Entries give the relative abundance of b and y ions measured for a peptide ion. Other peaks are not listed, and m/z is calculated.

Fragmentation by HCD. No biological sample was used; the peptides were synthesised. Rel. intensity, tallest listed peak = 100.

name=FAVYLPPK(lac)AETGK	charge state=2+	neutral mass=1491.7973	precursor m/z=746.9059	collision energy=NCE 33
                   MZ    Relative intensity                   Ion
-----------------------------------------------------------------
              147.113                     1                    y1
              204.134                     1                    y2
              219.113                    25                    b2
              305.182                     1                    y3
              318.181                    19                    b3
              401.719                     1                  y7^2
              434.225                     1                    y4
              450.245                    12                  y8^2
              481.245                     3                    b4
              505.262                     3                    y5
              506.787                     1                  y9^2
              594.329                     1                    b5
              705.378                     3                    y6
              802.430                    11                    y7
              899.483                   100                    y8
             1012.567                     9                    y9
             1175.631                     7                   y10
             1274.699                     1                   y11
             1345.736                     1                   y12
//

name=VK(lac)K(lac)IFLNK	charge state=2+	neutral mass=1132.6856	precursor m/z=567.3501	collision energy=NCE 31
                   MZ    Relative intensity                   Ion
-----------------------------------------------------------------
              147.113                    52                    y1
              261.156                    67                    y2
              261.158                    67                  y4^2
              300.192                    83                    b2
              374.240                    33                    y3
              380.734                     4                  b5^2
              417.758                     3                  y6^2
              500.308                    61                    b3
              517.816                    38                  y7^2
              521.308                    59                    y4
              613.392                    18                    b4
              634.392                    41                    y5
              834.508                   100                    y6
             1034.625                    45                    y7
//

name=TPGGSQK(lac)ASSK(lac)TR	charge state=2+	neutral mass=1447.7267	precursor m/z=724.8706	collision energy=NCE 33
                   MZ    Relative intensity                   Ion
-----------------------------------------------------------------
              175.119                    13                    y1
              199.108                    17                    b2
              256.129                     6                    b3
              276.167                    10                    y2
              313.151                     9                    b4
              400.183                     3                    b5
              476.283                     7                    y3
              525.283                     3                  y8^2
              528.241                     4                    b6
              563.315                    15                    y4
              625.820                     2                 y11^2
              650.347                    51                    y5
              674.347                   100                 y12^2
              721.384                    70                    y6
              728.357                     5                    b7
              799.394                     2                    b8
              921.500                    49                    y7
             1049.559                    21                    y8
             1136.591                    19                    y9
             1173.575                     4                   b11
             1193.612                    27                   y10
             1250.634                    66                   y11
             1347.686                     4                   y12
//

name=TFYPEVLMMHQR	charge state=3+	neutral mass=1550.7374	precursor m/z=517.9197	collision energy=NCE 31
                   MZ    Relative intensity                   Ion
-----------------------------------------------------------------
              175.119                   100                    y1
              220.622                     2                  y3^2
              249.123                    72                    b2
              286.142                     7                  y4^2
              303.178                    23                    y2
              351.662                    15                  y5^2
              412.187                     8                    b3
              440.236                    42                    y3
              457.739                    29                  y7^2
              522.260                     9                  y8^2
              570.786                    61                  y9^2
              571.277                    68                    y4
              625.291                     4                 b10^2
              652.318                    53                 y10^2
              702.317                    30                    y5
              815.401                    61                    y6
              914.470                    40                    y7
             1043.512                    23                    y8
             1140.565                    13                    y9
//

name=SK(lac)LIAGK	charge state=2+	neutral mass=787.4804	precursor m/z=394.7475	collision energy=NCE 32
                   MZ    Relative intensity                   Ion
-----------------------------------------------------------------
              147.113                    22                    y1
              204.134                    48                    y2
              251.173                     1                  y5^2
              275.171                    75                    y3
              288.155                    66                    b2
              351.231                    13                  y6^2
              388.255                    41                    y4
              401.239                    32                    b3
              501.340                   100                    y5
              514.324                     5                    b4
              585.361                     1                    b5
              642.382                     1                    b6
              701.456                     8                    y6
//

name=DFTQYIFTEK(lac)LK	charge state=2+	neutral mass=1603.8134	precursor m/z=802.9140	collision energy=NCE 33
                   MZ    Relative intensity                   Ion
-----------------------------------------------------------------
              147.113                    39                    y1
              260.197                     8                    y2
              263.103                    58                    b2
              364.150                    14                    b3
              460.313                    20                    y3
              492.209                     8                    b4
              589.356                    14                    y4
              655.272                    11                    b5
              690.403                    27                    y5
              837.472                    65                    y6
              950.556                    51                    y7
             1113.619                   100                    y8
             1241.678                    21                    y9
//

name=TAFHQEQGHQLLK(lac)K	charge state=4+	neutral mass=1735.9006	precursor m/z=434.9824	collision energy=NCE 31
                   MZ    Relative intensity                   Ion
-----------------------------------------------------------------
              147.113                    76                    y1
              173.092                    31                    b2
              229.113                     3                  b4^2
              346.158                     2                  b9^3
              347.229                    47                    y2
              460.313                    21                    y3
              473.256                    81                 y11^3
              522.279                    70                 y12^3
              530.939                     8                 b13^3
              545.958                   100                 y13^3
              573.397                    30                    y4
              582.763                    11                 b10^2
              640.852                    12                 y10^2
              701.456                    26                    y5
              709.381                    21                 y11^2
              895.536                     6                    y7
             1152.637                     2                    y9
//

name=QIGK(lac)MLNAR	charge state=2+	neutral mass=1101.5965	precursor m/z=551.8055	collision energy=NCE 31
                   MZ    Relative intensity                   Ion
-----------------------------------------------------------------
              175.119                    18                    y1
              242.150                     9                    b2
              246.156                    11                    y2
              299.171                    16                    b3
              360.199                    26                    y3
              402.723                     5                  y6^2
              431.234                     5                  y7^2
              464.750                     1                  b8^2
              473.283                    36                    y4
              487.776                     2                  y8^2
              499.287                     1                    b4
              604.324                    82                    y5
              630.328                     1                    b5
              743.412                     1                    b6
              804.440                    13                    y6
              857.455                     1                    b7
              861.461                   100                    y7
              928.492                     1                    b8
              974.545                     5                    y8
//